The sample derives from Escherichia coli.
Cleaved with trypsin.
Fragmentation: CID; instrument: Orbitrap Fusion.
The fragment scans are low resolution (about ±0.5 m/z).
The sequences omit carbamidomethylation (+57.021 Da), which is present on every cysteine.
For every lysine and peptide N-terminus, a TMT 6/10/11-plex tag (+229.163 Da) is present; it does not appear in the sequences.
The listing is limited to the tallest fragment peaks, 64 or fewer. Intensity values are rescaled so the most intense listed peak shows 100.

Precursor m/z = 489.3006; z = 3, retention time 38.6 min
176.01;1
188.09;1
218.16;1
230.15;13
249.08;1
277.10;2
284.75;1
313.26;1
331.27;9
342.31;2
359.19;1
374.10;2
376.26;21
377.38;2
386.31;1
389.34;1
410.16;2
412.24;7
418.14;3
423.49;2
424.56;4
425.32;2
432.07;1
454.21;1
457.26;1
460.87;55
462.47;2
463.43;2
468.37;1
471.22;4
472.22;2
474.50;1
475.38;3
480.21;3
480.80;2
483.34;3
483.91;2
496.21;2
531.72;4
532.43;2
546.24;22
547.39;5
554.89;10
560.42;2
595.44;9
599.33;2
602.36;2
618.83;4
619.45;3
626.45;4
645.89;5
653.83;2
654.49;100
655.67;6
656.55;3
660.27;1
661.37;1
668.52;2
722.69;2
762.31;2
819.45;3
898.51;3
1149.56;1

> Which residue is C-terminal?
That is lysine (K).

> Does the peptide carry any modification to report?
No modification to report.

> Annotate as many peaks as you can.
* 376.26 = y1
* 377.38 = y1 13C
* 460.87 = y6^2 or b7^2
* 471.22 = y2-H2O
* 475.38 = b3
* 480.21 = b8-H2O^2
* 483.34 = prec-H2O^3
* 496.21 = y7^2
* 546.24 = b4 or y3

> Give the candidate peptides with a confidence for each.
SGTAQVFGLK, high

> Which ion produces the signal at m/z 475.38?
Assignment for m/z 475.38: b3, i.e. the first 3 residues (SGT), charge 1+.

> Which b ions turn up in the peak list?
b3.

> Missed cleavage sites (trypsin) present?
No.